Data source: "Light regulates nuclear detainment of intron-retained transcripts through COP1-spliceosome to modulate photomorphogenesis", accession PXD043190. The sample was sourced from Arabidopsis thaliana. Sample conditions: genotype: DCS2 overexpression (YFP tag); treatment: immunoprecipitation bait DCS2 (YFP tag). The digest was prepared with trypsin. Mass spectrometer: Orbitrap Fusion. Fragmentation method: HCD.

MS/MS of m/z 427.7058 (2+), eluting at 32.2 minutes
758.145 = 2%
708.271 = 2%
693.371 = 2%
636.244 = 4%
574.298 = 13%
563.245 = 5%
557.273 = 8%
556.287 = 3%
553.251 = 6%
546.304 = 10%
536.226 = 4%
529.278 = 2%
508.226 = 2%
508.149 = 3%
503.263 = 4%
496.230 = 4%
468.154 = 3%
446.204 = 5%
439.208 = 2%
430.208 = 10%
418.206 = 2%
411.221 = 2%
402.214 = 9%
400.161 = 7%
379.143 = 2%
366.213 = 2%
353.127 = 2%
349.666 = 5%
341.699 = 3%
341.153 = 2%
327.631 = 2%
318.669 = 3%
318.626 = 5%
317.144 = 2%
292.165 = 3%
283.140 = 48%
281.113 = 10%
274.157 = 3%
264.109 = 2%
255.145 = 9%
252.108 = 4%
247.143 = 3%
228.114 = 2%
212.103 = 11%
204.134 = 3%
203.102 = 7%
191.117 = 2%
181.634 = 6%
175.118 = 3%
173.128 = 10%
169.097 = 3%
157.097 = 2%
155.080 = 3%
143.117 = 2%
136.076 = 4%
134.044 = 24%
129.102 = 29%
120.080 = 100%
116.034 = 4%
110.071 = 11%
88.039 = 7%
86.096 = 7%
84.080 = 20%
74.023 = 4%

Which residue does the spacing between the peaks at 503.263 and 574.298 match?
Delta = 71.035; match: alanine (A) (residue mass 71.037).

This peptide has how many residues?
8 residues.

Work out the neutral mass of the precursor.
853.397 Da. Working: subtract the proton mass 1.00728 from the m/z, then multiply by 2.

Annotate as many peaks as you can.
84.080 imm. K-NH3, 88.039 imm. D, 116.034 y1-H2O, 120.080 imm. F, 134.044 y1, 136.076 imm. Y, 212.103 int PGG, 274.157 b2-H2O, 281.113 y2, 283.140 int PGGA, 292.165 b2, 430.208 int PGGAF, 503.263 b5, 546.304 a6, 556.287 b6-H2O, 557.273 b6-NH3, 563.245 y6, 574.298 b6

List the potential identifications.
KYPGGAFD
Confidence: strong

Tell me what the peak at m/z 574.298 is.
The identity of the m/z 574.298 peak is b6: the first 6 residues (KYPGGA), charge 1+.

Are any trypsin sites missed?
The enzyme failed to cut after K1, giving a count of 1.